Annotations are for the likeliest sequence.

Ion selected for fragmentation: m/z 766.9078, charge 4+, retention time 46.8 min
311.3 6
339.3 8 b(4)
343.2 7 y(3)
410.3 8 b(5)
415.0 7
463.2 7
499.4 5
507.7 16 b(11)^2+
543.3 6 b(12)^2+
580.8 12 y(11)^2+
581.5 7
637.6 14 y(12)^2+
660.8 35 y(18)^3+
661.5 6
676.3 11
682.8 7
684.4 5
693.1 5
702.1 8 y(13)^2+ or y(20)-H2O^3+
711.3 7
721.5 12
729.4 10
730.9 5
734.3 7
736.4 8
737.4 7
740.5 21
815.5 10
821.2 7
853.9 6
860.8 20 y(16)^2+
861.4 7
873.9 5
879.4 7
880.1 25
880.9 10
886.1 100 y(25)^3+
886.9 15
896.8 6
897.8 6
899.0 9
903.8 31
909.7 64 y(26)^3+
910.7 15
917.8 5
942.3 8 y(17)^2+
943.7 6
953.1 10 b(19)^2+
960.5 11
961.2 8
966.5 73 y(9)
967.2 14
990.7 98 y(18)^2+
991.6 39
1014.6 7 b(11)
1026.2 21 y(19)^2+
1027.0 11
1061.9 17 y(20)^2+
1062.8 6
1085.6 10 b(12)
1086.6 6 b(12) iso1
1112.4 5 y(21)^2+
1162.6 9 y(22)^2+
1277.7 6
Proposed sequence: APGLAPPHTTAAPYSETELPPRPAEAVPVK (99%)
Mods: none
Molecular formula: C139H218N36O42
Calculated mass: 3063.6029 Da
Source protein: Flagellum targeting protein kharon1 (TCDM_03483, V5B3K7)
Position in protein: 157-186
Species: Trypanosoma cruzi
Observed mass: 3063.602 Da

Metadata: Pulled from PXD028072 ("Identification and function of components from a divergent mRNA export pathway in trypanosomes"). Sample from Trypanosoma cruzi Dm28c. Affinity-purified proteins were run into 4–12% NuPAGE gel, silver-stained, excised and digested in-gel with trypsin; peptides were analysed by nano LC-MS/MS on C18 with an Orbitrap (data-dependent CID). Recorded for this sample: strain: Dm28c; genotype: wild type. Enzyme used for proteolysis: trypsin. Acquisition was done on LTQ Orbitrap XL ETD. MS2 resolution: low (0.5 m/z tolerance).